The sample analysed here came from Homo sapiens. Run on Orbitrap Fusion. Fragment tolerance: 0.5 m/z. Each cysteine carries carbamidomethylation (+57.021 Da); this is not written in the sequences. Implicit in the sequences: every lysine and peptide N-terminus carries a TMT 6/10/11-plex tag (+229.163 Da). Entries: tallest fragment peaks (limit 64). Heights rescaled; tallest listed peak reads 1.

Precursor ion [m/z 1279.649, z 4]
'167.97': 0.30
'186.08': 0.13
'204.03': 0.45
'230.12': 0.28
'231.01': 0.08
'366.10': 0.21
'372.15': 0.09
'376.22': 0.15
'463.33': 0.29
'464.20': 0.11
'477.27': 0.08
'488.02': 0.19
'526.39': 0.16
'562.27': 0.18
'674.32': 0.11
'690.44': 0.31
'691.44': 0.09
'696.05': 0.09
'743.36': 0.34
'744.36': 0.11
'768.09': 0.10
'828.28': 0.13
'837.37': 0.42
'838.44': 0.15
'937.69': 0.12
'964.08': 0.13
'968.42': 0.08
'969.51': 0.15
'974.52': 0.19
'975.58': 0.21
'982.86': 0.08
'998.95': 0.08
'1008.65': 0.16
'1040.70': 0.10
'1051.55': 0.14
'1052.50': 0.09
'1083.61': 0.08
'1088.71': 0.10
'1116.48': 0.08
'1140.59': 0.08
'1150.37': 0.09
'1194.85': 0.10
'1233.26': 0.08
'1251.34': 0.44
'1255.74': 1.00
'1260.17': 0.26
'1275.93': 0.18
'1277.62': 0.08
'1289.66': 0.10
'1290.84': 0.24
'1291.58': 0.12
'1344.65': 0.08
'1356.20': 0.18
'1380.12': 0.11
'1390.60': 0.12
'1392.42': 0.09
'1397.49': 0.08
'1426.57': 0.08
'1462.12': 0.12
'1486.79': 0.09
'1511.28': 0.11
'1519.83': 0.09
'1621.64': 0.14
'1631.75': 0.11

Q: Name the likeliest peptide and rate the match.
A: SKS(+79.97)PLPPEEEAKDEEEDQTLVNLDTYTSDLHFQVSK, high; alternatively S(+79.97)KSPLPPEEEAKDEEEDQTLVNLDTYTSDLHFQVSK, very low
The fragments leave the site open.

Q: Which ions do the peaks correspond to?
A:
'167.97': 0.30 unassigned
'186.08': 0.13 unassigned
'204.03': 0.45 unassigned
'230.12': 0.28 unassigned
'231.01': 0.08 unassigned
'366.10': 0.21 unassigned
'372.15': 0.09 b3-H3PO4++
'376.22': 0.15 y1
'463.33': 0.29 y2
'464.20': 0.11 y2 13C
'477.27': 0.08 b5-H3PO4++
'488.02': 0.19 y6++
'526.39': 0.16 unassigned
'562.27': 0.18 y3
'674.32': 0.11 b2
'690.44': 0.31 y4
'691.44': 0.09 y4 13C
'696.05': 0.09 y10++
'743.36': 0.34 b3-H3PO4
'744.36': 0.11 b3-H3PO4 13C
'768.09': 0.10 b10-H3PO4++
'828.28': 0.13 unassigned
'837.37': 0.42 y5
'838.44': 0.15 y5 13C
'937.69': 0.12 unassigned
'964.08': 0.13 unassigned
'968.42': 0.08 unassigned
'969.51': 0.15 unassigned
'974.52': 0.19 y6
'975.58': 0.21 unassigned
'982.86': 0.08 unassigned
'998.95': 0.08 y15++
'1008.65': 0.16 unassigned
'1040.70': 0.10 b21+++
'1051.55': 0.14 b5
'1052.50': 0.09 b5 13C
'1083.61': 0.08 b23-H3PO4+++
'1088.71': 0.10 b13++
'1116.48': 0.08 b23+++
'1140.59': 0.08 unassigned
'1150.37': 0.09 unassigned
'1194.85': 0.10 unassigned
'1233.26': 0.08 b16-H3PO4++
'1251.34': 0.44 unassigned
'1255.74': 1.00 unassigned
'1260.17': 0.26 unassigned
'1275.93': 0.18 unassigned
'1277.62': 0.08 y20++
'1289.66': 0.10 y9
'1290.84': 0.24 b17-H3PO4++
'1291.58': 0.12 unassigned
'1344.65': 0.08 unassigned
'1356.20': 0.18 unassigned
'1380.12': 0.11 unassigned
'1390.60': 0.12 y10
'1392.42': 0.09 unassigned
'1397.49': 0.08 unassigned
'1426.57': 0.08 unassigned
'1462.12': 0.12 unassigned
'1486.79': 0.09 unassigned
'1511.28': 0.11 unassigned
'1519.83': 0.09 unassigned
'1621.64': 0.14 unassigned
'1631.75': 0.11 unassigned

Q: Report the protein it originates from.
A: Heterogeneous nuclear ribonucleoprotein U-like protein 2 (HNRNPUL2, Q1KMD3), residues 226 to 261.